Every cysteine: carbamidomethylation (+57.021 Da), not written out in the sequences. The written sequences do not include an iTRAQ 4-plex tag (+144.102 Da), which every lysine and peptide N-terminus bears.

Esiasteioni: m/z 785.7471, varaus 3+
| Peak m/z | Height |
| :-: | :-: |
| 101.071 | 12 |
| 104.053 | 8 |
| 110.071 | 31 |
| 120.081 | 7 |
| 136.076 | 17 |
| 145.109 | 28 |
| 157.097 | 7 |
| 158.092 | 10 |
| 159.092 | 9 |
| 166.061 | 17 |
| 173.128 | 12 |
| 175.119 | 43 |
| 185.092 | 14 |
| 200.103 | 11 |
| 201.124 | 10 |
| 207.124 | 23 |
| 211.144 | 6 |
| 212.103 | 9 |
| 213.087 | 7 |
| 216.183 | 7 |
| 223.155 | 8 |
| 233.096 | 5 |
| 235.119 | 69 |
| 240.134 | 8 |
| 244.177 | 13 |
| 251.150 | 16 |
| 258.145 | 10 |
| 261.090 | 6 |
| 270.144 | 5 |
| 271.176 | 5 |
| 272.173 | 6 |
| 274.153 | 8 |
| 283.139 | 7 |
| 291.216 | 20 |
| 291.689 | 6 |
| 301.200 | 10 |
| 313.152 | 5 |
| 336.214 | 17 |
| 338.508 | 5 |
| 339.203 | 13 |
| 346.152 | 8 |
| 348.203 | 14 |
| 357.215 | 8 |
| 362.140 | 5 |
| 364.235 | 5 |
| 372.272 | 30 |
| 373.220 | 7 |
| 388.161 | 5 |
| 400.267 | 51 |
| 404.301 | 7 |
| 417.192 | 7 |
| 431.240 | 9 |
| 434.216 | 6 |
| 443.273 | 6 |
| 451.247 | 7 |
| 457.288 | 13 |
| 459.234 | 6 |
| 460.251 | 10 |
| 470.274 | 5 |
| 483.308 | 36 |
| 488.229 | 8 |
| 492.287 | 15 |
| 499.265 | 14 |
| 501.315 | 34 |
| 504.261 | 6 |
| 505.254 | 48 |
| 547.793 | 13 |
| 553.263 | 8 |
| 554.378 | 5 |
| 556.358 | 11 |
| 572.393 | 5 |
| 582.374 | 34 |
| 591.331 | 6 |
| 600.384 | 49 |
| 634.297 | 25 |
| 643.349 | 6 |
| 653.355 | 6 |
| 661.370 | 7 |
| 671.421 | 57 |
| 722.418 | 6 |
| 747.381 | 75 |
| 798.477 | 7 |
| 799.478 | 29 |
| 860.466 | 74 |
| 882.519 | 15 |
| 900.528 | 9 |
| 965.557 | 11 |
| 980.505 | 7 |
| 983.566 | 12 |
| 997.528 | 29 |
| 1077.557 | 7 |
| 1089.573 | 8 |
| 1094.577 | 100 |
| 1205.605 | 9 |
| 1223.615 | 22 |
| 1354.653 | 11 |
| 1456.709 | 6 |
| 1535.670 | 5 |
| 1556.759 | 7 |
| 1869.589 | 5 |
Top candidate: VGVTVAQTTMEPHLLEACVR
Estimated confidence: 0.99
Next best: -
Formula: C98[13C]3H171N28[15N]O31S2 | Error: -0.6 ppm | Share of listed intensity explained: 76% | Bonds covered: 18 of 19 | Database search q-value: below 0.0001
Identified fragments: 175.119 -> y1 | 434.216 -> y3 | 505.254 -> y4 | 634.297 -> y5 | 747.381 -> y6 | 860.466 -> y7 | 997.528 -> y8 | 499.265 -> y8++ | 1094.577 -> y9 | 547.793 -> y9++ | 1223.615 -> y10 | 1354.653 -> y11 | 1556.759 -> y13 | 244.177 -> b1 | 301.200 -> b2 | 400.267 -> b3 | 501.315 -> b4 | 600.384 -> b5 | 671.421 -> b6 | 799.478 -> b7 | 900.528 -> b8 | 158.092 -> y1-NH3 | 417.192 -> y3-NH3 | 488.229 -> y4-NH3 | 980.505 -> y8-NH3 | 1077.557 -> y9-NH3 | 1205.605 -> y10-H2O | 483.308 -> b4-H2O | 582.374 -> b5-H2O | 882.519 -> b8-H2O | 983.566 -> b9-H2O | 216.183 -> a1 | 372.272 -> a3 | 157.097 -> int. GV | 173.128 -> int. VT-CO | 200.103 -> int. AQ | 201.124 -> int. VT | 207.124 -> int. PH-CO | 223.155 -> int. HL-CO | 233.096 -> int. TM | 235.119 -> int. PH | 240.134 -> int. GVT-H2O | 251.150 -> int. HL | 258.145 -> int. GVT | 261.090 -> int. ME | 348.203 -> int. PHL | 357.215 -> int. GVTV | 362.140 -> int. TME | 364.235 -> int. HLL | 661.370 -> int. PHLLEA | 101.071 -> imm Q | 104.053 -> imm M | 110.071 -> imm H | 145.109 -> whole tag

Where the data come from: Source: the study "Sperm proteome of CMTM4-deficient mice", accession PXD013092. This one is from Mus musculus. Conditions of this sample: material: sperm; itraq mix: Cmtm4 knockout and wild type. Proteolytic enzyme: trypsin. MS instrument: Q Exactive.